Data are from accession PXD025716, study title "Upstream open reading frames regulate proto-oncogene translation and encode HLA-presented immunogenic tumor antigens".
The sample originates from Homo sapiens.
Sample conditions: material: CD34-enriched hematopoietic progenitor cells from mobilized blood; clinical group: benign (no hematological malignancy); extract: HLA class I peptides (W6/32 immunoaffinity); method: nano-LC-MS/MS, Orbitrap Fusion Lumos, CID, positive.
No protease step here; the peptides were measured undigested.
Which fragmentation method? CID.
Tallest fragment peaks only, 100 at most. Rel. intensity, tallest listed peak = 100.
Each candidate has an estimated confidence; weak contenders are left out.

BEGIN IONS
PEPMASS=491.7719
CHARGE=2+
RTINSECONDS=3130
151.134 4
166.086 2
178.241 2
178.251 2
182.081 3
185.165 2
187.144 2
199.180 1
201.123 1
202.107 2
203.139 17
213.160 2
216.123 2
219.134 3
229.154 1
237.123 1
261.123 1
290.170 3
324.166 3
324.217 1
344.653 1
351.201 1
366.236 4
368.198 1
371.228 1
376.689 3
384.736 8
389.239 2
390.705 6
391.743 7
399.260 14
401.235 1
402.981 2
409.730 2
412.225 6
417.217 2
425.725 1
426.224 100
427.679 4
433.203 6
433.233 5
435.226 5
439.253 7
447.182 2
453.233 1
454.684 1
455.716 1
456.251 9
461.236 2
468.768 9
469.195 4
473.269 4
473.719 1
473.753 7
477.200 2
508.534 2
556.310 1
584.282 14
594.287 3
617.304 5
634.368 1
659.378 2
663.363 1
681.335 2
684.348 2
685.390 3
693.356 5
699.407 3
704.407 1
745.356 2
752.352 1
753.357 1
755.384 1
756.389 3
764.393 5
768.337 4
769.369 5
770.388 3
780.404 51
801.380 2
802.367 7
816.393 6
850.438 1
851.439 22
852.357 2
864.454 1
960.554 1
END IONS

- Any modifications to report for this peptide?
  None.

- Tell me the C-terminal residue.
  Leucine or isoleucine (L/I).

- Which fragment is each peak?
  203.139	y2 +AL
399.260	y4 +PV
659.378	y6 +PY
324.166	b3 +SHV
584.282	b5 +PY
681.335	b6 +P
780.404	b7 +V
390.705	b7++
851.439	b8 +A
426.224	b8++
202.107	b4-H2O++
417.217	b8-H2O++
261.123	internal-PY

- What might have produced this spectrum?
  {"SHVPYPVAL": "99%"}

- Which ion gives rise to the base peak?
  m/z 426.224 = b8++; the first 8 residues (SHVPYPVA), charge 2+.

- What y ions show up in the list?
  y2, y4 and y6.

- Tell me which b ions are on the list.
  b3, b5, b6, b7 and b8.

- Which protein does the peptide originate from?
  Transcriptional activator Myb (MYB, P10242), residues 257 to 265.